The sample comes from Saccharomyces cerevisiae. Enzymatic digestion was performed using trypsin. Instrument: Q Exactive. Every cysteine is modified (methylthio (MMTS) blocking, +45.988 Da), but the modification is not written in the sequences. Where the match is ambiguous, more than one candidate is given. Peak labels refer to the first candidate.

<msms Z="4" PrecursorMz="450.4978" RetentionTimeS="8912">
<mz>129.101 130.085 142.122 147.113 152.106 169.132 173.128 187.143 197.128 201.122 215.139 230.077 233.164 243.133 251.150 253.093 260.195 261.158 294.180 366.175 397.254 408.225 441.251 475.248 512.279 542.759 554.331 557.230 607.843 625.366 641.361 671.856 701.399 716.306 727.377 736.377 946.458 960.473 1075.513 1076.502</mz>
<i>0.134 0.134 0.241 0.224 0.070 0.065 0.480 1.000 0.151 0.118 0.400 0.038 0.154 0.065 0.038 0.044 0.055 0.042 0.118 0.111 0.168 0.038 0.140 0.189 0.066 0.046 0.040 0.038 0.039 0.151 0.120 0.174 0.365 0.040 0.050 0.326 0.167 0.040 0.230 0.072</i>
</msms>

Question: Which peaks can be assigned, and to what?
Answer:
147.113: y1 +K
260.195: y2 +L
397.254: y3 +H
512.279: y4 +D
625.366: y5 +L
671.856: y11^2
736.377: y12^2 +E
215.139: b2 +LT
129.101: y1-H2O
130.085: y1-NH3
727.377: y12-H2O^2
197.128: b2-H2O
187.143: a2
233.164: int(FL-CO)
243.133: int(LE)
251.150: int(HL)
253.093: int(DH)
261.158: int(FL)
366.175: int(LDH)

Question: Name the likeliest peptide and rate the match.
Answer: LTLEEGRDFLLDHLK (very high)

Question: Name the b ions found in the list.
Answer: b2.